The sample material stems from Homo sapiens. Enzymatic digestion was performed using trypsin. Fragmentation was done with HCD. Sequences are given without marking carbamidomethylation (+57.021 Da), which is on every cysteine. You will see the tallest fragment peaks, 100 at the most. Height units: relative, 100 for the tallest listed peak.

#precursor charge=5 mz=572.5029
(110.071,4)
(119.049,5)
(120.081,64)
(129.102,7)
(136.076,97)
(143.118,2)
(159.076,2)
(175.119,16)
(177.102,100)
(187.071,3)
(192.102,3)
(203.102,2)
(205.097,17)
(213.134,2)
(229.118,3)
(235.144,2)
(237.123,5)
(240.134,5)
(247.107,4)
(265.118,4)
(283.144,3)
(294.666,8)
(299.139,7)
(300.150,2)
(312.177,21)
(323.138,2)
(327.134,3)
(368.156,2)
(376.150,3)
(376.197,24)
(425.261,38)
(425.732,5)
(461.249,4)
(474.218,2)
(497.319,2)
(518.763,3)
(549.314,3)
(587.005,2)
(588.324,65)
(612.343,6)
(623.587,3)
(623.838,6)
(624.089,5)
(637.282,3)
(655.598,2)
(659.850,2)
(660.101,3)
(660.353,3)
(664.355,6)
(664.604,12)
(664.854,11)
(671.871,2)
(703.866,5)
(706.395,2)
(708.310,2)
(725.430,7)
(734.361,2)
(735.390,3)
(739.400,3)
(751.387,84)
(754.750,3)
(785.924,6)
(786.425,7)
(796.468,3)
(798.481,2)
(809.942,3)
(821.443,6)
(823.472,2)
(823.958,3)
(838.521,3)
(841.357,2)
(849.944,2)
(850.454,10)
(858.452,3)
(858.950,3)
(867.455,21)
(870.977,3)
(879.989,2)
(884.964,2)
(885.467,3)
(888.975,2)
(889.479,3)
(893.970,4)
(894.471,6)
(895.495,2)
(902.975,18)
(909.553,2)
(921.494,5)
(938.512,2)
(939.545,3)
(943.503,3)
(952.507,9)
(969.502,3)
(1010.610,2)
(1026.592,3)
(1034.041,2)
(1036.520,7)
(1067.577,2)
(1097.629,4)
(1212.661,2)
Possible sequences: {"GFYTEKDASTLIRQVLDAVYYLHR": "99%"}
Precursor error: +0.6 ppm
Share of listed intensity explained: 72%
Bonds covered: 12 of 23
Source protein: Calcium/calmodulin-dependent protein kinase type 1D (CAMK1D, Q8IU85)
Taxon: Homo sapiens
Neutral mass: 2857.478 Da
Residues the ladder does not order: G1-F2, T4-T10, I12-L16
Peaks accounted for: {"a2": 177.102, "Y immonium": 136.076, "y5": 751.387, "y4": 588.324, "F immonium": 120.081, "y3": 425.261, "y5^2": 376.197, "y2": 312.177, "b16-H2O^2": 902.975, "b2": 205.097, "y1": 175.119, "y6": 850.454, "y4^2": 294.666, "int(YY-CO)": 299.139, "y8": 1036.520, "y6^2": 425.732, "int(YT-CO)": 237.123, "y7": 921.494, "int(YT)": 265.118, "H immonium": 110.071, "int(YT-H2O)": 247.107, "y7^2": 461.249, "int(LD)": 229.118, "int(YY)": 327.134, "y22^3": 885.467, "y8^2": 518.763, "b17^2": 969.502, "int(DA)": 187.071, "y13^3": 549.314, "int(AS)": 159.076, "y5-NH3": 734.361, "y3^2": 213.134, "b3": 368.156, "y14^3": 587.005, "int(IRQV)": 497.319, "int(TEKD)": 474.218}